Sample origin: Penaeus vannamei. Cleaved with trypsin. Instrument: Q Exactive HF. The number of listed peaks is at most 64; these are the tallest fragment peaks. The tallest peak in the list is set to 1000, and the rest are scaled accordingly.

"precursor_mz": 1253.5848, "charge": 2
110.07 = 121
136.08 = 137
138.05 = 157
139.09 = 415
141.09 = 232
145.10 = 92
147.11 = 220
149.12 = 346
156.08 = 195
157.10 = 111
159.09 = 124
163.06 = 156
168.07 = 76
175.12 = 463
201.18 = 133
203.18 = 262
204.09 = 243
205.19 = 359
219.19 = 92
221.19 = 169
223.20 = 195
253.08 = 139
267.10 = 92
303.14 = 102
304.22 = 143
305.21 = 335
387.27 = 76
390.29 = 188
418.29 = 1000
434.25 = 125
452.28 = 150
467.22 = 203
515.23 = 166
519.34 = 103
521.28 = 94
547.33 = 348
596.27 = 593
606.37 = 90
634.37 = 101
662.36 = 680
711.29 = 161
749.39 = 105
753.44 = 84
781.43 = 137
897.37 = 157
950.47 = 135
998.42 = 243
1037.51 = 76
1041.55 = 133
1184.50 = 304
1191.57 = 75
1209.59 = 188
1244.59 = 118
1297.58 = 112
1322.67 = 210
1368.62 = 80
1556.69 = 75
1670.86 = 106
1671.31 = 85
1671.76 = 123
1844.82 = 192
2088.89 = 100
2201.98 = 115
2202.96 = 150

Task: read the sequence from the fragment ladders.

The precursor appears at m/z 1253.5848 with charge 2+; its neutral mass is 2505.155 Da.

The y series is read from the C-terminus and starts from water plus a proton (19.018):
y1 175.12: +156.10 = R
y3 467.22: +292.10 = possibly E + Y (order not shown)
y4 596.27: +129.05 = E
y5 711.29: +115.02 = D
y6 897.37: +186.08 = W
y7 998.42: +101.05 = T
y8 1184.50: +186.08 = W
y9 1297.58: +113.08 = L/I
y10 1368.62: +71.04 = A
y12 1556.69: +188.07 = possibly G + M, or S + T (order not shown)
Step from the last y ion to MH+: 949.47 = an unassigned stretch

The b ladder begins at 1.007 (a proton) and is read from the N-terminus:
b1 418.29: +417.28 = L/I with the terminal +304.21
b2 547.33: +129.04 = E
b3 662.36: +115.03 = D
b4 749.39: +87.03 = S
b6 950.47: +201.08 = possibly N + S (order not shown)
b7 1037.51: +87.04 = S
b9 1209.59: +172.08 = possibly A + T (order not shown)
b10 1322.67: +113.08 = L/I

Given the precursor mass, the b ion at 1037.51 and the y ion at 1368.62 break bonds that are 101.04 apart: T

These steps get as far as [+304.2054]-LEDS<gap 201.08>STALWTWDE<gap 292.10>R, leaving the gaps open. L is written for L/I.

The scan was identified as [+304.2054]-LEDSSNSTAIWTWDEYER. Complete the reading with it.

The gap of 201.08 is SN, calculated 201.075.
The gap of 292.10 is YE, calculated 292.106.
Its calculated mass is 2505.160 Da, and the precursor gives 2505.155.

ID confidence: high
Fragment annotation: immonium Y at 136.08, immonium W at 159.09, y1 at 175.12, a1 at 390.29, b1 at 418.29, y3 at 467.22, a2 at 519.34, b2 at 547.33, y4 at 596.27, a3 at 634.37, b3 at 662.36, y5 at 711.29, b4 at 749.39, y6 at 897.37, b6 at 950.47, y7 at 998.42, b7 at 1037.51, y8 at 1184.50, b9-H2O at 1191.57, b9 at 1209.59, prec-H2O(2+) at 1244.59, y9 at 1297.58, b10 at 1322.67, y10 at 1368.62, y12 at 1556.69, y15 at 1844.82, y17 at 2088.89